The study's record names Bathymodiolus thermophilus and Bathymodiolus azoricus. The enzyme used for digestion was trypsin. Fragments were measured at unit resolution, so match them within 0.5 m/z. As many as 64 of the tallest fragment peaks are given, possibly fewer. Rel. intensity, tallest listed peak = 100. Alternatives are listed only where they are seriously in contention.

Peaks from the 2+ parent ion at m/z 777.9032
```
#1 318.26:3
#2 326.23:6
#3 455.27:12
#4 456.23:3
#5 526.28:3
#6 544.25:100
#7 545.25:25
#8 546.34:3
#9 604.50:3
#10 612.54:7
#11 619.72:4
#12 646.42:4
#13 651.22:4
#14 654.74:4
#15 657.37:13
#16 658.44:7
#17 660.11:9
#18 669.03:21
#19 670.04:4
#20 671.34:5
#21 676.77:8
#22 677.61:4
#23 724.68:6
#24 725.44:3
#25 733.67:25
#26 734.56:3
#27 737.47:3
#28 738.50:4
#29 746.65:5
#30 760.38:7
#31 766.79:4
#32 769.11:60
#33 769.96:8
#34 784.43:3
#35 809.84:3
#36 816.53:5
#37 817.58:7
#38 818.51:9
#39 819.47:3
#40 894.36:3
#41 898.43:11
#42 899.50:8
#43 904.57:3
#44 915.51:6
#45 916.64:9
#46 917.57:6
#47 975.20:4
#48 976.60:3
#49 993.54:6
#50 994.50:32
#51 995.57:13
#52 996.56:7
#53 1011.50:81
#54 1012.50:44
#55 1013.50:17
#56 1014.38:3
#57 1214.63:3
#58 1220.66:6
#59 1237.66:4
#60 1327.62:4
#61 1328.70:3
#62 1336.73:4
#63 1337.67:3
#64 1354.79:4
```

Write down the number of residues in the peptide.
Residue count: 14.

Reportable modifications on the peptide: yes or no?
None to report.

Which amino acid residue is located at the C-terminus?
Alanine (A).

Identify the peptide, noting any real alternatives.
QVINKADEIPEVEA (very strong)

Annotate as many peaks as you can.
544.25	y5
1011.50	b9
769.11	p-H2O++
1012.50	b9 13C
994.50	b9-NH3
545.25	y5 13C
733.67	b13++
669.03	b12++
657.37	y6
995.57	b9-NH3 13C
455.27	b4
898.43	b8
899.50	b8 13C
658.44	y6 13C
993.54	b9-H2O
1220.66	b11-NH3
1327.62	y12
1336.73	b12
1237.66	b11
456.23	b4 13C
1214.63	y11
526.28	y5-H2O
1337.67	b12 13C
318.26	y3
1328.70	y12 13C